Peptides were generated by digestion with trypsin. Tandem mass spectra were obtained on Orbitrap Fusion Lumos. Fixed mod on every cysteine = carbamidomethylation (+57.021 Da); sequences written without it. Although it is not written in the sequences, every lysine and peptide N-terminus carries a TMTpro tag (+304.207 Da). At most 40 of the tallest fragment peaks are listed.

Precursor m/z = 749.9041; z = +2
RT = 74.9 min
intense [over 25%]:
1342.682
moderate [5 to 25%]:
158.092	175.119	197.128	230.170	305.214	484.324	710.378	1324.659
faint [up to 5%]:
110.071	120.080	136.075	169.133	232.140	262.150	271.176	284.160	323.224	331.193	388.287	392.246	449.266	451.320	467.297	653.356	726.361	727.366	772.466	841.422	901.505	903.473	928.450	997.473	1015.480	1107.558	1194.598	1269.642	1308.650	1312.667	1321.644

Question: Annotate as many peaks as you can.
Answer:
175.12,y1
484.32,y4
903.47,y9
1107.56,y11
392.25,b1
449.27,b2
653.36,b4
710.38,b5
841.42,b6
928.45,b7
1015.48,b8
158.09,y1-NH3
271.18,y2-NH3
467.30,y4-NH3
997.47,b8-H2O
284.16,SPV internal
120.08,immonium F
305.21,intact tag

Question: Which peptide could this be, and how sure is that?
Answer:
* SGFGGMSSPVIR (high)

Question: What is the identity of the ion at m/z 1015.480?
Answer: The identity of the m/z 1015.480 peak is b8: the first 8 residues (SGFGGMSS), charge 1+.

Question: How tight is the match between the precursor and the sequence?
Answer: Theory gives m/z 749.9040; the error is then +0.1 ppm.